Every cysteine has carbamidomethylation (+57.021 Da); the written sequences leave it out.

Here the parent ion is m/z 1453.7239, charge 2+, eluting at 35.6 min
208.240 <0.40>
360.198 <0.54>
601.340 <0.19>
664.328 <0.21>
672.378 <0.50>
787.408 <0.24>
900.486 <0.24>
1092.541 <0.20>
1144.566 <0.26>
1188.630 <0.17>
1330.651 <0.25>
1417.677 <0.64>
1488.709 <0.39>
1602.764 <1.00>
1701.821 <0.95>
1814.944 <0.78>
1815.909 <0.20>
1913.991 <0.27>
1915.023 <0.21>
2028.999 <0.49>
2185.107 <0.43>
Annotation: 360.198 [y3 +GQR]; 601.340 [y6 +GAI]; 672.378 [y7 +A]; 787.408 [y8 +D]; 900.486 [y9 +I]; 1144.566 [y11 +ED]; 1330.651 [y13 +SV]; 1417.677 [y14 +S]; 1488.709 [y15 +A]; 1602.764 [y16 +N]; 1701.821 [y17 +V]; 1814.944 [y18 +I]; 1913.991 [y19 +V]; 2028.999 [y20 +D]; 2185.107 [y22 +GV]; 1092.541 [b10]
Assignment: VAEFFQGVDVIVNASSVEDIDAGAIGQR
How sure: secure, 99%
Modified residues: none
Formula: C127H200N34O44
Calculated monoisotopic mass: 2905.4458 Da
Mass error: -4.3 ppm
Intensity explained: 86%
Cleavages seen: 15 of 27
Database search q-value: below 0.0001
Protein: Drebrin (DBN1, Q16643)
Organism: Homo sapiens

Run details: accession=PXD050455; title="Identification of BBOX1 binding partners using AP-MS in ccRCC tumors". The sample was sourced from Homo sapiens. Sample details: material: cell-derived xenograft tumor; extract: HA-agarose immunoprecipitate, tryptic digest. The proteins underwent trypsin digestion. Precursors were fragmented using HCD; instrument: Q Exactive HF.